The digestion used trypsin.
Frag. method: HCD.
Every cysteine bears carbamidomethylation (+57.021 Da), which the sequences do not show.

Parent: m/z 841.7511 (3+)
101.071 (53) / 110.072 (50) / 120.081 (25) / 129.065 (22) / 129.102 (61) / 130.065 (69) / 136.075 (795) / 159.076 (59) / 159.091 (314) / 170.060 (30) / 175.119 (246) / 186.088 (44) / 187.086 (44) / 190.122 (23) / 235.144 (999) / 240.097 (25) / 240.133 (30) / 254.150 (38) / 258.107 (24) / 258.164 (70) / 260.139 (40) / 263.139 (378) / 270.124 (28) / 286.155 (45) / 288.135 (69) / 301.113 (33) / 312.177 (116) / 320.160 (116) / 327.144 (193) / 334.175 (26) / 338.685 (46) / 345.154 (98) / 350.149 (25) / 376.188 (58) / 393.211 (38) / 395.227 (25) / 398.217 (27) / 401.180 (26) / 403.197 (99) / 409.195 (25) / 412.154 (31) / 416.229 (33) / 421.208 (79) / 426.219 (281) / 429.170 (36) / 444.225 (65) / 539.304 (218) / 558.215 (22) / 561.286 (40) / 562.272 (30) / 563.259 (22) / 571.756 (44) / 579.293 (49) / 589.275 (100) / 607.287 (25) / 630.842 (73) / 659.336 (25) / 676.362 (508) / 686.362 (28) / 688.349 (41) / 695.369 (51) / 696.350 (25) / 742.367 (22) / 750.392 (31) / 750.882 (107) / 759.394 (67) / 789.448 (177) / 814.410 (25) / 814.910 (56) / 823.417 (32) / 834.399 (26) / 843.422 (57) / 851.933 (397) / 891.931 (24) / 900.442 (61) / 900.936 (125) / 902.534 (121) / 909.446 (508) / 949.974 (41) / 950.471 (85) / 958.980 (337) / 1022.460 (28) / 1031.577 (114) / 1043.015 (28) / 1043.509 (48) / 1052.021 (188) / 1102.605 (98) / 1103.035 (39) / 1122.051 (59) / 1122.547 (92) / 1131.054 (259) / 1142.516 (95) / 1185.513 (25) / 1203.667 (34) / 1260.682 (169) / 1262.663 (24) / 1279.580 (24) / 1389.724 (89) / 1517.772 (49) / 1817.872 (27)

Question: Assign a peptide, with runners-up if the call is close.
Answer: YVGTWVN[Deamidated]GQQEGTAELIHLNHR
Match confidence: confident, 99%

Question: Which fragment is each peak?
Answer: 175.119 -> y1 | 312.177 -> y2 | 426.219 -> y3 | 539.304 -> y4 | 676.362 -> y5 | 338.685 -> y5^2 | 789.448 -> y6 | 395.227 -> y6^2 | 902.534 -> y7 | 1031.577 -> y8 | 1102.605 -> y9 | 1203.667 -> y10 | 1260.682 -> y11 | 630.842 -> y11^2 | 1389.724 -> y12 | 695.369 -> y12^2 | 1517.772 -> y13 | 759.394 -> y13^2 | 823.417 -> y14^2 | 851.933 -> y15^2 | 1817.872 -> y16 | 909.446 -> y16^2 | 958.980 -> y17^2 | 1052.021 -> y18^2 | 1131.054 -> y20^2 | 263.139 -> b2 | 320.160 -> b3 | 421.208 -> b4 | 607.287 -> b5 | 409.195 -> y3-NH3 | 659.336 -> y5-NH3 | 686.362 -> y12-H2O^2 | 750.392 -> y13-H2O^2 | 750.882 -> y13-NH3^2 | 814.410 -> y14-H2O^2 | 814.910 -> y14-NH3^2 | 843.422 -> y15-NH3^2 | 900.442 -> y16-H2O^2 | 900.936 -> y16-NH3^2 | 949.974 -> y17-H2O^2 | 950.471 -> y17-NH3^2 | 1043.015 -> y18-H2O^2 | 1043.509 -> y18-NH3^2 | 1122.051 -> y20-H2O^2 | 1122.547 -> y20-NH3^2 | 403.197 -> b4-H2O | 589.275 -> b5-H2O | 688.349 -> b6-H2O | 235.144 -> a2 | 393.211 -> a4 | 579.293 -> a5 | 159.076 -> int GT | 186.088 -> int GQ | 240.097 -> int QE-H2O | 258.107 -> int QE | 260.139 -> int TW-CO | 270.124 -> int TW-H2O | 286.155 -> int WV | 288.135 -> int TW | 301.113 -> int N[Deamidated]GQ | 327.144 -> int GTW-H2O | 345.154 -> int GTW | 401.180 -> int WVN[Deamidated] | 429.170 -> int N[Deamidated]GQQ | 444.225 -> int VGTW | 101.071 -> immonium Q | 110.072 -> immonium H | 136.075 -> immonium Y | 159.091 -> immonium W